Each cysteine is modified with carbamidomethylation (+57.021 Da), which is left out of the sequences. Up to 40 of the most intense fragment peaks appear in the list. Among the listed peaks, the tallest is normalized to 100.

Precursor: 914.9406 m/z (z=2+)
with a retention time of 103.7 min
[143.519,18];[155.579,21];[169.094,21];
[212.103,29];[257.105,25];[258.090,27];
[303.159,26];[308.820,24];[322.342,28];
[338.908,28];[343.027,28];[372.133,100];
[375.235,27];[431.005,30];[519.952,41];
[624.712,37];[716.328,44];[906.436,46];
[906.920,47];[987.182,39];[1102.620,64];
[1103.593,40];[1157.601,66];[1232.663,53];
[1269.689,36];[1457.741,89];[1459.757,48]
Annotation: 375.235 [y3], 1102.620 [y10], 1457.741 [y13], 258.090 [b2], 372.133 [b3], 906.436 [precursor-NH3++]
Ranked matches:
- CPNPEEGESVLELSLR: strong
Modifications: only the fixed ones | Formula: C76H125N21O29S | Calculated mass: 1827.8673 Da | Error: -0.3 ppm | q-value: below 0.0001 | Protein match: Glucose 1,6-bisphosphate synthase (Pgm2l1, Q8CAA7) | Species: Mus musculus | Residues the ladder does not order: C1-P2, P4-E6, G7-L13, S14-R16

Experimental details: Sample origin: Mus musculus. Proteins were cut into peptides with trypsin. Fragmentation by HCD; spectra measured on Q Exactive.